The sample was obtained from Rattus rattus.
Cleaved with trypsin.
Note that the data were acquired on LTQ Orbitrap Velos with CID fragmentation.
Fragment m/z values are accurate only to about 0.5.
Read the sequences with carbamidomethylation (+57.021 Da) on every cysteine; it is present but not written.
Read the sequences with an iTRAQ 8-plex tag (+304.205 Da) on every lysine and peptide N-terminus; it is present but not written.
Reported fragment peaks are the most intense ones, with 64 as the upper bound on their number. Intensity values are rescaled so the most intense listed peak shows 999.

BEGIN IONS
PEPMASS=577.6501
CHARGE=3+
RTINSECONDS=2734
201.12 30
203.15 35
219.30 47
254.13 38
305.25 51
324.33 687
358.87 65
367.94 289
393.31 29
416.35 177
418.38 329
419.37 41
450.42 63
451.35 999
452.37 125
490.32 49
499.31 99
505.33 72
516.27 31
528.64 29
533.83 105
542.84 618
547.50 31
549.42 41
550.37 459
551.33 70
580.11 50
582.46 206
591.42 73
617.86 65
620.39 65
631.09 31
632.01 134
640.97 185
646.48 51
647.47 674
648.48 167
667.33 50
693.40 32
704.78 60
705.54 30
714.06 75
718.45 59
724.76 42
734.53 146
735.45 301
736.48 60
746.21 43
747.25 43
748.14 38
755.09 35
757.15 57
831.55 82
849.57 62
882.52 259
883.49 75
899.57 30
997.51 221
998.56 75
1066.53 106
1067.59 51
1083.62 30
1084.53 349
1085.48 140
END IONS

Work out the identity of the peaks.
y1 +K: 451.35
y2 +V: 550.37
y3 +P: 647.47
y3²⁺: 324.33
y4 +S: 734.53
y4²⁺: 367.94
y5 +D: 849.57
b1 +L: 418.38
b2 +S: 505.33
b3 +D: 620.39
b4 +D: 735.45
b5 +F: 882.52
b6 +D: 997.51
b7 +S: 1084.53
b7²⁺: 542.84
b8²⁺ +P: 591.42
b9²⁺ +V: 640.97
y5-H2O: 831.55
y5-H2O²⁺: 416.35
b7-H2O: 1066.53
b7-H2O²⁺: 533.83
b8-H2O²⁺: 582.46
b9-H2O²⁺: 632.01
b1+i: 419.37
y1+i: 452.37
y2+i: 551.33
y3+i: 648.48
b4+i: 736.48
b5+i: 883.49
b6+i: 998.56
b7-H2O+i: 1067.59
b7+i: 1085.48

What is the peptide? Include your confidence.
LSDDFDSPVK
How sure: 99%

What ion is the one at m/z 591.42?
The annotation at m/z 591.42 is b8²⁺, which stands for the first 8 residues (LSDDFDSP), charge 2+.

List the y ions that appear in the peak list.
y1, y2, y3, y4 and y5.

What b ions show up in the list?
b1, b2, b3, b4, b5, b6, b7, b8 and b9.